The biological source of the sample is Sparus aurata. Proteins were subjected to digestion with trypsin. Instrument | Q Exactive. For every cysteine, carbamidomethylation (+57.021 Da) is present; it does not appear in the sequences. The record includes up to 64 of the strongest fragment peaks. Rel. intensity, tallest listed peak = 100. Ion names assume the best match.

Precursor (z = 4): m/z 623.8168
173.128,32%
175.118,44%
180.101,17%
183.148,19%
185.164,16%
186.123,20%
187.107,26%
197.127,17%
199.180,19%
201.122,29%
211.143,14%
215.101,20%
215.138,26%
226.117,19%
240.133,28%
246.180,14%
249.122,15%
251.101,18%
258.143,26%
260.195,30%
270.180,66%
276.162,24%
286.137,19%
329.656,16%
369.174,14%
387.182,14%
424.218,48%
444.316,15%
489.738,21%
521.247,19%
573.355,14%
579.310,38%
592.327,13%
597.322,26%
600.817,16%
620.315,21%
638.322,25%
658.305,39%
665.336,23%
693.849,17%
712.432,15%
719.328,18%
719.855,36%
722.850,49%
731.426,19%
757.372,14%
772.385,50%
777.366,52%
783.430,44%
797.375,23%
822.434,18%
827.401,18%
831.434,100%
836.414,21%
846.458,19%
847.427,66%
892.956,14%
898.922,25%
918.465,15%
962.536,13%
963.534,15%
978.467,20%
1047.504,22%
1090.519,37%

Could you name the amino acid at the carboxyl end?
Lysine (K)

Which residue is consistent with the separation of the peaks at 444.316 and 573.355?
The match is glutamate (E): gap 129.039, residue mass 129.043.

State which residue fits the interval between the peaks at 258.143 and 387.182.
That is a gap of 129.039, so it matches glutamate (E) (residue mass 129.043).

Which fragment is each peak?
m/z 240.133: b2-H2O+
m/z 258.143: b2+
m/z 260.195: y2+
m/z 270.180: internal IVG
m/z 369.174: b3-H2O+
m/z 387.182: b3+
m/z 444.316: y4+
m/z 573.355: y5+
m/z 579.310: b5-H2O+
m/z 597.322: b5+
m/z 638.322: y12++
m/z 719.855: y13++
m/z 731.426: y7+
m/z 777.366: y14++
m/z 822.434: b8-H2O+
m/z 846.458: y8+
m/z 898.922: y17++
m/z 1090.519: y10+

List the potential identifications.
EKEPIVGSVDYGKDEDSAEALLK (0.99)

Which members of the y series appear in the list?
y2, y4, y5, y7, y8, y10, y12, y13, y14 and y17.

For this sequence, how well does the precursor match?
Calculation gives m/z 623.8155, hence an error of +2.0 ppm.

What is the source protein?
Spectrin alpha chain, non-erythrocytic 1 (SPTAN1, A0A671Y1K4), residues 931 to 953.